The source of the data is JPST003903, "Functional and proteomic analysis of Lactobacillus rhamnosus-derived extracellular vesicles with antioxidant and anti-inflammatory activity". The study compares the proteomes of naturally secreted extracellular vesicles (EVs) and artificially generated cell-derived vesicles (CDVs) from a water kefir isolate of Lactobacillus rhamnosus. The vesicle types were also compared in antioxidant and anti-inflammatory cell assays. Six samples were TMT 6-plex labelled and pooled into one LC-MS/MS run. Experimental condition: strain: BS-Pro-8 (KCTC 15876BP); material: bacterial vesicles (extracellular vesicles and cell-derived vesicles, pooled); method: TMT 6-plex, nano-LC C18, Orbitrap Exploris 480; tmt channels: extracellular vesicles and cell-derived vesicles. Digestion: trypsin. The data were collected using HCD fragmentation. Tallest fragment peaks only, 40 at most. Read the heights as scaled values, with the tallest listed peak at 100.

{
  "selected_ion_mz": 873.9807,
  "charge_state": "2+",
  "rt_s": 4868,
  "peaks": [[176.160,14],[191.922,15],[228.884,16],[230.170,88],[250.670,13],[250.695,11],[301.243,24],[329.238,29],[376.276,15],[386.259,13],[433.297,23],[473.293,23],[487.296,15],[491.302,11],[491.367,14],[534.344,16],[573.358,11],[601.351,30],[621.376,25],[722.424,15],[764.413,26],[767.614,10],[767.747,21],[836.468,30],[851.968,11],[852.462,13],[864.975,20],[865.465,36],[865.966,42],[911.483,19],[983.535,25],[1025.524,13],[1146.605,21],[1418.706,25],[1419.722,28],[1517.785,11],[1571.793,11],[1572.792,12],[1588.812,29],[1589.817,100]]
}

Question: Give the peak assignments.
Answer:
ion	m/z
y1	376.28
y2	433.30
y3	534.34
y4	621.38
y5	722.42
y6	836.47
y7	983.54
y8	1146.61
y11	1418.71
b1	329.24
b2	386.26
b3	473.29
b4	601.35
b5	764.41
b6	911.48
b7	1025.52
a1	301.24
a4	573.36
prec-H2O++	864.98
prec-NH3++	865.47
cleaved tag	230.17
prec-NH3++ M+1	865.97

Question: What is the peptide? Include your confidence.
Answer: (+229.16)-VGSQYFNTSTGK(+229.16) - confident

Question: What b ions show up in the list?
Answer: b1, b2, b3, b4, b5, b6 and b7.